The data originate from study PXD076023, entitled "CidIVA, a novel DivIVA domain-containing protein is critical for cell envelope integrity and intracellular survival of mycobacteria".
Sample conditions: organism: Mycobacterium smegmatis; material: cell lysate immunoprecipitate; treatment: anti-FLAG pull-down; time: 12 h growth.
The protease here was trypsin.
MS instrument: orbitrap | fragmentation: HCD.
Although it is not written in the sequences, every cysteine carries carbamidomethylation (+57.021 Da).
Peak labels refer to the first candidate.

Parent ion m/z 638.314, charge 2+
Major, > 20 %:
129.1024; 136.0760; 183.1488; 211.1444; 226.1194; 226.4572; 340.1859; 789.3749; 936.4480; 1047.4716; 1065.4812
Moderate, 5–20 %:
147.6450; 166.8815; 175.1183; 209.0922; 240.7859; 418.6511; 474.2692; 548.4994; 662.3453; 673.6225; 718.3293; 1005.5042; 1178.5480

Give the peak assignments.
175.1183 (y1); 183.1488 (a2); 211.1444 (b2); 340.1859 (b3); 474.2692 (y4); 718.3293 (y6); 789.3749 (y7); 936.4480 (y8); 1047.4716 (y9-H2O); 1065.4812 (y9); 1178.5480 (y10)

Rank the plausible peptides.
PIEFAEDEGIR
Confidence in the match: secure

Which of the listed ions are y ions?
y1, y4, y6, y7, y8, y9 and y10.

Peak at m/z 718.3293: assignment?
The peak at m/z 718.3293 is y6: the last 6 residues (EDEGIR), charge 1+.